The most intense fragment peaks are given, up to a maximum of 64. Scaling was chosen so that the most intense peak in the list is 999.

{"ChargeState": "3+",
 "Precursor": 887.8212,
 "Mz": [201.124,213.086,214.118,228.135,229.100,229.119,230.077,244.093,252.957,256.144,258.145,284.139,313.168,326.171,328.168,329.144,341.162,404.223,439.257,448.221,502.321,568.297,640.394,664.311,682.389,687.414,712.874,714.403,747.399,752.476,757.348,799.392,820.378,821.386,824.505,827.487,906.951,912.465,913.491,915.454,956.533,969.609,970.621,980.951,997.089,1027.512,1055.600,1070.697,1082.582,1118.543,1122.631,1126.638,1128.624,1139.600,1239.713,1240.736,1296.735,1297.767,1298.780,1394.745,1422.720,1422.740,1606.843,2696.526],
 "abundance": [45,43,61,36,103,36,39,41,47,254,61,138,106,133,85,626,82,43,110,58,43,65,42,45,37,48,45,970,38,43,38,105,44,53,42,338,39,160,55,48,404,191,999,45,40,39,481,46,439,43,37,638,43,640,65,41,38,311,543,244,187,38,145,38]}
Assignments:
502.32  y4
714.40  y6 +PD
827.49  y7 +I
956.53  y8 +E
1055.60  y9 +V
1126.64  y10 +A
1239.71  y11 +L
799.39  b8
912.47  b9 +L
1082.58  b11 +GL
1139.60  b12 +G
1422.74  b14 +PW
1606.84  b16 +LA
258.15  y2-H2O
1128.62  y21-NH3++
1394.75  a14
201.12  internal-VE-CO
213.09  internal-PD
228.14  internal-GLG
229.12  internal-VE
256.14  internal-PW-CO
284.14  internal-PW
326.17  internal-IPD
341.16  internal-GPW
439.26  internal-VEIP
568.30  internal-PDLIE
Match: FGIAHAMALGLGPWLAVEIPDLIEK
ID confidence: 90%
Chemical formula: C126H197N29O32S
Calculated monoisotopic mass: 2660.4400 Da
Intensity explained: 57%
Backbone bonds with an ion: 11 of 24
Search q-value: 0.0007
Protein's organism: Nematostella vectensis
Observed mass: 2660.442 Da

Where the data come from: Organism(s): Nematostella vectensis. The protease used was trypsin. Measurements were performed with Q Exactive as the instrument. Charge deconvolution was applied to those fragments whose charge was readable.